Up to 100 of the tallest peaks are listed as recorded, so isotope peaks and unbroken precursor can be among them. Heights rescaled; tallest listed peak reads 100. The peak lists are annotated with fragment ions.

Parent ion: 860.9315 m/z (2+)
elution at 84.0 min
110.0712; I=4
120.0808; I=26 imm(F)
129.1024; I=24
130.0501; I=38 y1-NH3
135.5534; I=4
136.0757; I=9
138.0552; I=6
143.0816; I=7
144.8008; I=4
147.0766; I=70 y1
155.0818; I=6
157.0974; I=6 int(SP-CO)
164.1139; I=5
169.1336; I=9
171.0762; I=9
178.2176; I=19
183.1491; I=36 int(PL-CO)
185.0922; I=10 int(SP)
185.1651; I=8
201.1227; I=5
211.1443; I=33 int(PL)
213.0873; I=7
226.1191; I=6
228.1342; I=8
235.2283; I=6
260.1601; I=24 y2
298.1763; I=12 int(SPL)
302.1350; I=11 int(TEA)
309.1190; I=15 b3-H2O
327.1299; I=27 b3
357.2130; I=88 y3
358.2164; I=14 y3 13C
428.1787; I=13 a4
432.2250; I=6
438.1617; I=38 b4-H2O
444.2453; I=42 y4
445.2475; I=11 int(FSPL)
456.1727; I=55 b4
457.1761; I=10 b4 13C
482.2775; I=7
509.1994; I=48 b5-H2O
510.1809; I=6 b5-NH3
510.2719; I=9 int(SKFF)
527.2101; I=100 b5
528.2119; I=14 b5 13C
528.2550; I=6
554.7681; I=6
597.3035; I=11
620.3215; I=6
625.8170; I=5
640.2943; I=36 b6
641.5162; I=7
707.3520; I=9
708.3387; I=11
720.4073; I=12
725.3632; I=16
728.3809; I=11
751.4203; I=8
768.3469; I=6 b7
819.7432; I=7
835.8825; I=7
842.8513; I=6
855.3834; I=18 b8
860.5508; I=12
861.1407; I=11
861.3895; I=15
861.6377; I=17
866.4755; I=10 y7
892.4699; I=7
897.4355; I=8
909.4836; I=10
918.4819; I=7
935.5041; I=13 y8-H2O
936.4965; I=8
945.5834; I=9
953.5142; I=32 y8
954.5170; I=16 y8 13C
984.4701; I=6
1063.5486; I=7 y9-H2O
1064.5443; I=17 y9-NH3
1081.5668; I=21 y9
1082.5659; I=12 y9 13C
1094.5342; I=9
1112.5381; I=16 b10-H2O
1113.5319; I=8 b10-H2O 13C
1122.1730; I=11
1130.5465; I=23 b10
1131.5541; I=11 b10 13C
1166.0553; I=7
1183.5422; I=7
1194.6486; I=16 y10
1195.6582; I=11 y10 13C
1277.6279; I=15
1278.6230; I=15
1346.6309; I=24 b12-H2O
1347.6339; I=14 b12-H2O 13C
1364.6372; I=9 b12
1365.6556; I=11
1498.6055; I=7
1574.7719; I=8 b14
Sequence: [-17.0265]-QNTEALQSKFFSPLQ
Confidence: firm
Formula: C78H117N19O25
Matched intensity: 69%
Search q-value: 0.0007
Organism: Homo sapiens
Residues the ladder does not order: Q1-T3, K9-F10

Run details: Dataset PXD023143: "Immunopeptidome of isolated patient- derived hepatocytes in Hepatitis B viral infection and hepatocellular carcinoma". Organism of origin: Homo sapiens. The sample: extract: HLA-I bound peptides (immunoprecipitation). The workflow contained no protease digestion step. Acquisition: HCD on Orbitrap Fusion Lumos.